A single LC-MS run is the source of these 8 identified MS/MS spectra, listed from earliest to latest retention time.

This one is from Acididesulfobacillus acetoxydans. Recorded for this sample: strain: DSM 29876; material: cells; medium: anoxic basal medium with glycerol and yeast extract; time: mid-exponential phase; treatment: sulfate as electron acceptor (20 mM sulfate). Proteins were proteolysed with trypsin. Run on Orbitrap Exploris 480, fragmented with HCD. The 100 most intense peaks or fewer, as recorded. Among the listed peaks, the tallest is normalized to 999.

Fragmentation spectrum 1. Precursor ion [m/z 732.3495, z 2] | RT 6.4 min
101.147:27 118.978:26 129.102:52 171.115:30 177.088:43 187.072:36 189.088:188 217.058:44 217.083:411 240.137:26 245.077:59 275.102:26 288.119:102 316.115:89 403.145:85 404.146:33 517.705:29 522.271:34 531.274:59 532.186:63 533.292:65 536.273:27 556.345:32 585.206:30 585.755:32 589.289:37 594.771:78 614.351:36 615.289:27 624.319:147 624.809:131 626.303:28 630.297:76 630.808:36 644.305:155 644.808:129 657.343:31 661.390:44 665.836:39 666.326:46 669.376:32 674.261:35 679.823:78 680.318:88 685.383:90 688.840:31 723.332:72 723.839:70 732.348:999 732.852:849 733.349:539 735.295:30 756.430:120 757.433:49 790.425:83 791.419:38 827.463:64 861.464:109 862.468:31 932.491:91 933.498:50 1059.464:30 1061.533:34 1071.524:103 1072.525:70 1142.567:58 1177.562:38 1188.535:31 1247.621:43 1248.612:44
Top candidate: SEADEAAEKKEVAS, 99%
From protein: ABC transporter (DEACI_0135, A0A8S0W657); Taxon: Acididesulfobacillus acetoxydans; Order not shown by the fragments: K10-E11
Peak assignments: precursor++ 732.348; precursor++ 13C 732.852; precursor++ 13C2 733.349; b2 217.083; a2 189.088; b12++ 644.305; y12++ 624.319; b12++ 13C 644.808; y8 861.464; b3 288.119; y9 932.491; int(EAD) 316.115; y13-NH3++ 680.318; b4 403.145; y7 790.425; b13++ 679.823; b11++ 594.771; precursor-H2O++ 723.332; precursor-H2O++ 13C 723.839; y5 533.292; b5 532.186; int(DE) 245.077; y10++ 531.274; y9 13C 933.498; y6 661.390; y12 1247.621; y2 177.088; int(AD) 187.072; b7 674.261; y10-H2O++ 522.271; y10 1061.533; b4 13C 404.146; y8 13C 862.468; b11 1188.535; y13++ 688.840; b6-H2O 585.206

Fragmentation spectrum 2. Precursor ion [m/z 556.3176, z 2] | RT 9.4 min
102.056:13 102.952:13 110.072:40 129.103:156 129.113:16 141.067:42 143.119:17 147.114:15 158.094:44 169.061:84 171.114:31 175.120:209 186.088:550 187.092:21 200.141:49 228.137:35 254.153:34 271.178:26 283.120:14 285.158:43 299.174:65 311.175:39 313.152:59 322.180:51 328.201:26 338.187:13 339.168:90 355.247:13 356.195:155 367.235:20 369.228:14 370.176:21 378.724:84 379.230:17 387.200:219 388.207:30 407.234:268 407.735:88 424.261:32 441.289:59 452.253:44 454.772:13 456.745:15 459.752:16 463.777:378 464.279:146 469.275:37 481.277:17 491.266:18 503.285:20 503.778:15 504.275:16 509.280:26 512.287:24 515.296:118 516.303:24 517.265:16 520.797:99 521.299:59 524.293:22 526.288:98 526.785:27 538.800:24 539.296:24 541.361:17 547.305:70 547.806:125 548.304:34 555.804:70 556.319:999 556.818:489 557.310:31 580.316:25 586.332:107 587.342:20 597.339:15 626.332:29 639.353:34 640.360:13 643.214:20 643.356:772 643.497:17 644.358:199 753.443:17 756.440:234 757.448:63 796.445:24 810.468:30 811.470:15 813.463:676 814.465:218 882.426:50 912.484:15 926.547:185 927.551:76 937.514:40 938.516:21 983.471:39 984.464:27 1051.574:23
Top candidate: ANLGLGAKPDR, 99%
From protein: Predicted metal-binding protein (DUF2103) (DEACI_1822, A0A8S0W7V3); Taxon: Acididesulfobacillus acetoxydans; Order not shown by the fragments: P9-D10
Peak assignments: precursor++ 556.319; y6 643.356; y8 813.463; b2 186.088; precursor++ 13C 556.818; y9++ 463.777; y8++ 407.234; y7 756.440; y3 387.200; y8 13C 814.465; y1 175.120; y6 13C 644.358; y9 926.547; b4 356.195; y9++ 13C 464.279; precursor-NH3++ 547.806; y4 515.296; y5 586.332; y10++ 520.797; b4-NH3 339.168; y8++ 13C 407.735; y7++ 378.724; b2-NH3 169.061; y9 13C 927.551; b3 299.174; y7 13C 757.448; y10++ 13C 521.299; y6++ 322.180; int(AK) 200.141; b5-NH3 452.253; a2 158.094; y5-NH3++ 285.158; b10 937.514; b5 469.275; int(NL) 228.137; precursor-NH3++ 13C 548.304; int(LG) 171.114; y3 13C 388.207; y6-NH3 626.332; a3 271.178; a4 328.201; b7-NH3 580.316; y10-NH3++ 512.287; y4 13C 516.303; b2 13C 187.092; b10 13C 938.516; y3-NH3 370.176; int(LG-CO) 143.119; y7++ 13C 379.230; R immonium 129.113; b7 597.339; y9-H2O++ 454.772; b4-H2O 338.187

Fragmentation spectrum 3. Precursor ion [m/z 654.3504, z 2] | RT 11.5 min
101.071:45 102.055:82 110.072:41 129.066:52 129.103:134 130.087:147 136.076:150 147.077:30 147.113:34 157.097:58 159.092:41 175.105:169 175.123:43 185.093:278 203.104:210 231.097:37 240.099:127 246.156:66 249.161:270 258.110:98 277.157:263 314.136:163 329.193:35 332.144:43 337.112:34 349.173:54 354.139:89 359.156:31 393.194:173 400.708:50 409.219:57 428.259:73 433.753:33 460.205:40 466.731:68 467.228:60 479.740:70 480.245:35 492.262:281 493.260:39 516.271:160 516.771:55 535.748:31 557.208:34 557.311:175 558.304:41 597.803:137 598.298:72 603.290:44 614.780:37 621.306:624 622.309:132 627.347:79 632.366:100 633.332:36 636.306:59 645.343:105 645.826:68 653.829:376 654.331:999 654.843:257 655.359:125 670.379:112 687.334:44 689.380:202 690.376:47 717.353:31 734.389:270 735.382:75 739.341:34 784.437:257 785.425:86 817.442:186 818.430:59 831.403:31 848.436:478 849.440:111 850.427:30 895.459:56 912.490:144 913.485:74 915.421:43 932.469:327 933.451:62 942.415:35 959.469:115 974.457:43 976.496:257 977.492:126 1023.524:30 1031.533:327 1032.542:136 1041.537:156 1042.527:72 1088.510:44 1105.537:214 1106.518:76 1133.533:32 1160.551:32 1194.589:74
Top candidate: IYVDQGPTMKR, 99%
From protein: Large ribosomal subunit protein uL22 (rplV, A0A8S0XAN2); Taxon: Acididesulfobacillus acetoxydans; Order not shown by the fragments: P7-K10
Peak assignments: y9 1031.533; y8 932.469; a2 249.161; b2 277.157; y6 689.380; y7 817.442; y9++ 516.271; Y immonium 136.076; y10++ 597.803; y9 13C 1032.542; precursor-H2O++ 645.343; y5 632.366; y10 1194.589; y8++ 466.731; precursor-NH3++ 645.826; y7++ 409.219; y9++ 13C 516.771; y7-NH3++ 400.708; Q immonium 101.071; y1 175.123
Likely also present: TTEQNLEVM(+15.99)AR (2+, m/z 654.32): b2 203.104; y2 246.156; b3 332.144; y3 393.194; b4 460.205; y4 492.262; y5 621.306; b6 687.334; y6 734.389; y7 848.436; y8 976.496; y9 1105.537

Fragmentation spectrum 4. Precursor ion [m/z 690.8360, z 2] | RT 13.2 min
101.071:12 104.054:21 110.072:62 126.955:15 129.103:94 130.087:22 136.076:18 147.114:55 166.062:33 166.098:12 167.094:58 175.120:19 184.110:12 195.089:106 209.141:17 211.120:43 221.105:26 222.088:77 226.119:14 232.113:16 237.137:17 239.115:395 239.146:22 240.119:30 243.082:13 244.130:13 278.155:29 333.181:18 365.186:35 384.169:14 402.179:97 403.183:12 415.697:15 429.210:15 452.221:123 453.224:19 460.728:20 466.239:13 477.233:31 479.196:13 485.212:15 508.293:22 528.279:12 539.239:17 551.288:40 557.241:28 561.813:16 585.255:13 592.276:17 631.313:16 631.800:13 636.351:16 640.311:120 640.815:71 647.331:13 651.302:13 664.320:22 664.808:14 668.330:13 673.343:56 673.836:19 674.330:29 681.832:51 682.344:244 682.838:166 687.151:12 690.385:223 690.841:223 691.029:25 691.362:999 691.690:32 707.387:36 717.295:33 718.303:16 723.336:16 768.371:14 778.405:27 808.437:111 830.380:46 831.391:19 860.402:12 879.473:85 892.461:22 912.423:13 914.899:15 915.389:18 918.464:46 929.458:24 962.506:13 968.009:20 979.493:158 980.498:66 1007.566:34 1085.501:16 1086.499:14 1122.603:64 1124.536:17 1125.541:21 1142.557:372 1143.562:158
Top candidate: THYSNNLVSSMK, 99%
From protein: AMP-dependent synthetase/ligase (DEACI_1867, A0A8S0WNC1); Taxon: Acididesulfobacillus acetoxydans; Order not shown by the fragments: none
Peak assignments: b2 239.115; y10 1142.557; precursor++ 690.841; y9 979.493; y10 13C 1143.562; y4 452.221; y11++ 640.311; b3 402.179; y1-H2O 129.103; y11++ 13C 640.815; y9 13C 980.498; H immonium 110.072; y1 147.114; precursor-H2O++ 681.832; b7 830.380; a2 211.120; y5 551.288; y3 365.186; b6 717.295; b2 13C 240.119; y2 278.155; b2-H2O 221.105; b8 929.458; y8 892.461; y1-NH3 130.087; y10-NH3 1125.541; M immonium 104.054; y4 13C 453.224; Y immonium 136.076; y10-H2O 1124.536; b6 13C 718.303; b10-H2O 1085.501; y11-H2O++ 631.313; int(SNNL) 429.210; b7++ 415.697; b3-H2O 384.169; b10-H2O 13C 1086.499; y11-NH3++ 631.800; b8-NH3 912.423; b3 13C 403.183
Likely also present: QMDKATAQGYLR (2+, m/z 691.35): y1 175.120; y4 508.293; y5 636.351; y6 707.387; y7 808.437; y8 879.473; y9 1007.566; y10 1122.603

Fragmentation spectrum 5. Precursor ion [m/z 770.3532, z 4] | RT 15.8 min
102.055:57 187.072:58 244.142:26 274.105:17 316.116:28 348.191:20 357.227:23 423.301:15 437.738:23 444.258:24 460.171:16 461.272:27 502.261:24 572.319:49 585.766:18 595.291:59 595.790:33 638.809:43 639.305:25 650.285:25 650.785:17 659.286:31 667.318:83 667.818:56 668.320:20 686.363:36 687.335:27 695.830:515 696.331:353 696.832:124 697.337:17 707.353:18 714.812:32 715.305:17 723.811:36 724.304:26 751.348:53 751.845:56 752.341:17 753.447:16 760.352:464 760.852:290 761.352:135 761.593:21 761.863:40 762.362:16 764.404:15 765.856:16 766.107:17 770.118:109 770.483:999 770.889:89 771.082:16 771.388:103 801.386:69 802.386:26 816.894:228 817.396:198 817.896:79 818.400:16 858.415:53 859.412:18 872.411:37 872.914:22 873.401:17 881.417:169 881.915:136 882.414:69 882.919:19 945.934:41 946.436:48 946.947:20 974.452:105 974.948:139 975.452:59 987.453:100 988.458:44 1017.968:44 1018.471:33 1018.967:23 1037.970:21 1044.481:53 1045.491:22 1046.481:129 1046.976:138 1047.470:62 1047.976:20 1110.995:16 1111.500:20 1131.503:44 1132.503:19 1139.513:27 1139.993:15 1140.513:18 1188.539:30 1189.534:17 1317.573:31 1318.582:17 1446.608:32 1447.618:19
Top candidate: SRLSQNDGEGSGEELEGGSGEEFGAGPGRGR, 99%
From protein: Imidazoleglycerol-phosphate dehydratase (hisB, A0A8S0W4G6); Taxon: Acididesulfobacillus acetoxydans; Order not shown by the fragments: S1-R2, G20-E21, F23-R31
Peak assignments: y15++ 695.830; y16++ 760.352; y15++ 13C 696.331; y16++ 13C 760.852; y17++ 816.894; y17++ 13C 817.396; y18++ 881.417; y20++ 13C 974.948; y22++ 13C 1046.976; y18++ 13C 881.915; y16++ 13C2 761.352; y22++ 1046.481; y15++ 13C2 696.832; y20++ 974.452; b9 987.453; y14++ 667.318; y17++ 13C2 817.896; b7 801.386; y18++ 13C2 882.414; y22++ 13C2 1047.470; y20++ 13C2 975.452; y12++ 595.291; int(GE) 187.072; E immonium 102.055; y16-NH3++ 751.845; y14++ 13C 667.818; y16-H2O++ 751.348; b10 1044.481; b8 858.415; b5 572.319; y19++ 13C 946.436; b9 13C 988.458; y21++ 1017.968; b11 1131.503; y13++ 638.809; y19++ 945.934; y18-H2O++ 872.411; b6 686.363; b14++ 723.811; y21++ 13C 1018.471; y12++ 13C 595.790; b14-H2O++ 714.812; b14 1446.608; b13 1317.573; b13++ 659.286; b12 1188.539; int(GEE) 316.116; y24++ 1139.513; b2 244.142; b7 13C 802.386; b13-H2O++ 650.285; y13++ 13C 639.305; y10++ 502.261; b4 444.258; b3 357.227; y21++ 13C2 1018.967; y9++ 437.738; y18-H2O++ 13C 872.914; b10 13C 1045.491; y22-NH3++ 1037.970; y23++ 13C 1111.500; y22++ 13C3 1047.976; y14++ 13C2 668.320; y18++ 13C3 882.919; b14 13C 1447.618; b11 13C 1132.503; b8 13C 859.412; b12-H2O++ 585.766; y15++ 13C3 697.337; b13 13C 1318.582; b17++ 873.401; y16-NH3++ 13C 752.341; b13-H2O++ 13C 650.785; b12 13C 1189.534; precursor-NH3++++ 766.107; int(EGS) 274.105; precursor-H2O++++ 765.856; y17++ 13C3 818.400; y23++ 1110.995

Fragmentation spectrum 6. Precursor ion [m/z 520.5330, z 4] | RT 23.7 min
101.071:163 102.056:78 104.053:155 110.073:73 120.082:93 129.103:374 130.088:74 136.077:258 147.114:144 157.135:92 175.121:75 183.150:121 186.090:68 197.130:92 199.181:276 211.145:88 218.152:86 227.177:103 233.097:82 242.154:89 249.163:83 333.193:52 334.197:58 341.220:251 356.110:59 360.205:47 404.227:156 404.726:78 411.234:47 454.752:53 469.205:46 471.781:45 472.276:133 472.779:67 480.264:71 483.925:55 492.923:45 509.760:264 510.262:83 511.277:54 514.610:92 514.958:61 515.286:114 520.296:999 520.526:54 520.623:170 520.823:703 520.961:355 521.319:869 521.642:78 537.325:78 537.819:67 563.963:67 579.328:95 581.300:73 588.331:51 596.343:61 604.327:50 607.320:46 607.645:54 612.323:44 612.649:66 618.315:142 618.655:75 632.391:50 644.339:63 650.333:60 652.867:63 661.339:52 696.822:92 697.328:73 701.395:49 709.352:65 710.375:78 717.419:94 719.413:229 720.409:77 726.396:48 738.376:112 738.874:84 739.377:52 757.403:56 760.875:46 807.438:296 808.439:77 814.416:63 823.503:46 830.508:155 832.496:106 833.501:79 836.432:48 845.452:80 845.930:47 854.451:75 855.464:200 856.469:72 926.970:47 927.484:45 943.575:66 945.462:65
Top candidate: ILYTLHELGMTPNKAYSK, 90%
From protein: DNA gyrase subunit A (gyrA, A0A8S0Y1R4); Taxon: Acididesulfobacillus acetoxydans; Order not shown by the fragments: T4-L5, H6-M10, K14-S17
Peak assignments: y1-H2O 129.103; y7 807.438; a2 199.181; Y immonium 136.077; y7++ 404.227; M immonium 104.053; y1 147.114; y16+++ 618.315; y13++ 738.376; b2 227.177; y5-NH3 579.328; y13++ 13C 738.874; y15++ 845.452; y6 710.375; E immonium 102.056; y7++ 13C 404.726; y7 13C 808.439; y16+++ 13C 618.655; y1-NH3 130.088; H immonium 110.073; y15+++ 563.963; y5 596.343; y8++ 454.752; y13++ 13C2 739.377; y12-NH3++ 661.339; y15-H2O++ 836.432; y16++ 926.970
Likely also present: QDELLQISYKPPK (3+, m/z 520.29): y3 341.220; y6 719.413; y7 832.496; b8 927.484

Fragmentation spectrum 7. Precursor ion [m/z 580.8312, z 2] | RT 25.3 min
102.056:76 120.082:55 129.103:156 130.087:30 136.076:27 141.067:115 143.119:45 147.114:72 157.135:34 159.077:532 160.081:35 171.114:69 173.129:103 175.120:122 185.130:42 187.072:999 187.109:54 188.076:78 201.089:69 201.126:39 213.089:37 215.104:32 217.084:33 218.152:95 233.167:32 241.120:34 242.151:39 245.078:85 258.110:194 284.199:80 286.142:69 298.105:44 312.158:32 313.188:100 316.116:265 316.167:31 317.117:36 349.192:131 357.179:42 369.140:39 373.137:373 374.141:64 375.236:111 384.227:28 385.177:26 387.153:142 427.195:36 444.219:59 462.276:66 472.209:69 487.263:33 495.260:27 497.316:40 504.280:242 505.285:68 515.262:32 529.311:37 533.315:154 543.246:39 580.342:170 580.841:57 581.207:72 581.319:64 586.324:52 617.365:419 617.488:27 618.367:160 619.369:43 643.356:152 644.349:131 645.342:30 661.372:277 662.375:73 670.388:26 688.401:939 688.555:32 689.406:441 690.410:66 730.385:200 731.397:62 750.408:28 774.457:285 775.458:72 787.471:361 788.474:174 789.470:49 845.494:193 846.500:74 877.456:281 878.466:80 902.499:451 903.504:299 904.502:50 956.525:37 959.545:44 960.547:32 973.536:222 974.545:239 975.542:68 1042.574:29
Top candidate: GLIFSGGPASVR, 90%
From protein: GMP synthase [glutamine-hydrolyzing] (guaA, A0A8S0VWK5); Taxon: Acididesulfobacillus acetoxydans; Order not shown by the fragments: G1-L2, P8-V11
Peak assignments: y9 877.456; y8 730.385; y7 643.356; y1 175.120; b3 284.199; y9 13C 878.466; b2 171.114; F immonium 120.082; a2 143.119; y8-NH3++ 357.179; y5 529.311; y10-NH3++ 487.263
Likely also present: DAADVAIESIR (2+, m/z 580.31): b2 187.072; b3 258.110; b4 373.137; y3 375.236; b5 472.209; y4 504.280; b6 543.246; y5 617.365; y6 688.401; y7 787.471; y8 902.499; y9 973.536

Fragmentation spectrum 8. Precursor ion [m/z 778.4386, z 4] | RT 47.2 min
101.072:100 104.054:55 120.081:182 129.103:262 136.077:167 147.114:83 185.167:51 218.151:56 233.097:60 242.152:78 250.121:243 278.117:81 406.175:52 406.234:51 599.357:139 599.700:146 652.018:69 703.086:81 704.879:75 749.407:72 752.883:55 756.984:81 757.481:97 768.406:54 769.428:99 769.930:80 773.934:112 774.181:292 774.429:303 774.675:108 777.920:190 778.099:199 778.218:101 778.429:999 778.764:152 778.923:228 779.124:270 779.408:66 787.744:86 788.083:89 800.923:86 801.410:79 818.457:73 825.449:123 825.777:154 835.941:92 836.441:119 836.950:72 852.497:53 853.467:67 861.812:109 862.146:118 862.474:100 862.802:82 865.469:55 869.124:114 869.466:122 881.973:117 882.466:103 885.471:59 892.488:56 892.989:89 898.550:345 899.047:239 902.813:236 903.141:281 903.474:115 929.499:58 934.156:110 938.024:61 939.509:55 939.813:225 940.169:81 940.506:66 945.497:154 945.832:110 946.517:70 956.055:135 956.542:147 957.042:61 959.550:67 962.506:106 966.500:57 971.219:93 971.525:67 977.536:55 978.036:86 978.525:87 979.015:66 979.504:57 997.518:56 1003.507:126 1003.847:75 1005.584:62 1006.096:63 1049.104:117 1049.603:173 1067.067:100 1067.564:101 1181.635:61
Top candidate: QAEVEKETVSVDPADLRAIIKEVALATSK, 90%
From protein: Electron transfer flavoprotein subunit alpha (DEACI_0460, A0A8S0WVS4); Taxon: Acididesulfobacillus acetoxydans; Order not shown by the fragments: Q1-A2, E3-V9, P13-D15, L16-K21, E22-L25, A26-S28
Peak assignments: y17++ 898.550; precursor-NH3++++ 13C 774.429; precursor-NH3++++ 774.181; y1-H2O 129.103; y17++ 13C 899.047; y20++ 13C 1049.603; y17+++ 599.357; y18++ 956.055; y20++ 1049.104; precursor-H2O++++ 773.934; precursor-NH3++++ 13C2 774.675; a1 101.072; y14++ 13C 757.481; y27+++ 971.219; y1 147.114; y14++ 756.984; y8 818.457; y19++ 1005.584; y4 406.234